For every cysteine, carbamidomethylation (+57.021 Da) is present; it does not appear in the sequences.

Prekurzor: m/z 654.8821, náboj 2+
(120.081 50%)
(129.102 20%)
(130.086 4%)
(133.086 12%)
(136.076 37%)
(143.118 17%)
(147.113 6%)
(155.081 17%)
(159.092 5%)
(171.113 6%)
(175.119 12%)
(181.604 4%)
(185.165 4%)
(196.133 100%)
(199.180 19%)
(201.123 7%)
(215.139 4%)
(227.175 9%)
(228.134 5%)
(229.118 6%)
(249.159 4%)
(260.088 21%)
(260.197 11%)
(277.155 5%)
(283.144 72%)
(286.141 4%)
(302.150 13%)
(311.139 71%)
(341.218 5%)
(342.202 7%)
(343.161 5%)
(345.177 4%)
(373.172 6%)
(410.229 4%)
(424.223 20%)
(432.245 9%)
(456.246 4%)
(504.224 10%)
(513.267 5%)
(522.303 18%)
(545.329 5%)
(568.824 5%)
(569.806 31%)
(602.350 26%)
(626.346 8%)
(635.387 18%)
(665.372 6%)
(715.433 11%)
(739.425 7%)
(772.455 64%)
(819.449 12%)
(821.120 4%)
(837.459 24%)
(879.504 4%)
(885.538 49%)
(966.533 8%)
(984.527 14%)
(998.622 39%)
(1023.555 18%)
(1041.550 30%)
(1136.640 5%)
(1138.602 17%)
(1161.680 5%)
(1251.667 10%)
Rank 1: FYLIGLGLGDLK
Match confidence: 99%
Modifications: none
Molecular formula: C64H101N13O16
Theoretical neutral mass: 1307.7489 Da
Explained intensity: 56%
Bonds covered: 10 of 11
Taxon: Drosophila melanogaster
Precursor neutral mass: 1307.750 Da
Order taken from the database: G9-D10
Fragment ions: imm. F (120.081), y1-H2O (129.102), y1-NH3 (130.086), imm. Y (136.076), int. IG-CO (143.118), y1 (147.113), int. IG (171.113), int. LI-CO (199.180), int. DL-CO (201.123), int. LI (227.175), int. GLG (228.134), int. DL (229.118), int. YL-CO (249.159), y2 (260.197), int. YL (277.155), a2 (283.144), int. LGD (286.141), b2 (311.139), int. IGLG (341.218), int. GLGD (343.161), b3 (424.223), y4 (432.245), y5 (545.329), y6 (602.350), y7 (715.433), y8 (772.455), y9 (885.538), y10 (998.622), y11 (1161.680)

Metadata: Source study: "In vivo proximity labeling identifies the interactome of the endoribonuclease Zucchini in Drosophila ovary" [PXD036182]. The biological source of the sample is Drosophila melanogaster. Sample conditions: material: ovary; genotype: transgenic Zucchini-TurboID; treatment: bait: Zucchini-TurboID; extract: streptavidin-enriched biotinylated peptides. Proteins were subjected to digestion with trypsin. Recorded with HCD fragmentation (instrument: Orbitrap Eclipse).